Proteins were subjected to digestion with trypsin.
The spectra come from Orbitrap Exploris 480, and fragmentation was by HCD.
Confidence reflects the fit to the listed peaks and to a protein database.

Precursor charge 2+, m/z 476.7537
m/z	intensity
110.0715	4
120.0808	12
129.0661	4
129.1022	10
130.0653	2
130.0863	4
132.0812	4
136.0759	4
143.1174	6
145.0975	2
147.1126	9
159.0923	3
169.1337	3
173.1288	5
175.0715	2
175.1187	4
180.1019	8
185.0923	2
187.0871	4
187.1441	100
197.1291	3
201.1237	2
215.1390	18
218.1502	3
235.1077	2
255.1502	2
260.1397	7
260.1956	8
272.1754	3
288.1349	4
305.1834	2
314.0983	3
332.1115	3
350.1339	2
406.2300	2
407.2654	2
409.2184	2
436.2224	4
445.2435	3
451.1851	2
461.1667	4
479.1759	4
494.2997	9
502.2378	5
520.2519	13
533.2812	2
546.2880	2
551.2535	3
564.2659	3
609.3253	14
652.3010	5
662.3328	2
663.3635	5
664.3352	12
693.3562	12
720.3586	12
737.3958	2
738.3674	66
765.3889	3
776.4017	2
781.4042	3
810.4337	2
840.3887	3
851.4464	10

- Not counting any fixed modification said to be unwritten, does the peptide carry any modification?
  No, none.

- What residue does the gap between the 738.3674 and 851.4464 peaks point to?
  Measured gap 113.0790 versus residue mass 113.0841: a match to leucine or isoleucine (L/I).

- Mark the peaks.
  147.1126 y1 +K
260.1956 y2 +L
407.2654 y3 +F
494.2997 y4 +S
609.3253 y5 +D
738.3674 y6 +E
851.4464 y7 +L
215.1390 b2 +TL
129.1022 y1-H2O
130.0863 y1-NH3
720.3586 y6-H2O
197.1291 b2-H2O
187.1441 a2
235.1077 SF internal
314.0983 EDS-H2O internal
332.1115 EDS internal
350.1339 DSF internal
479.1759 EDSF internal
120.0808 imm F

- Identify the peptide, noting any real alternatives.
  TLEDSFLK
Reliability: firm, 99%
Probable co-eluting peptide: REFSPFGSITSAK (3+), giving y2 218.1502, y3 305.1834, y4 406.2300, b4 520.2519, y7 663.3635, y8 810.4337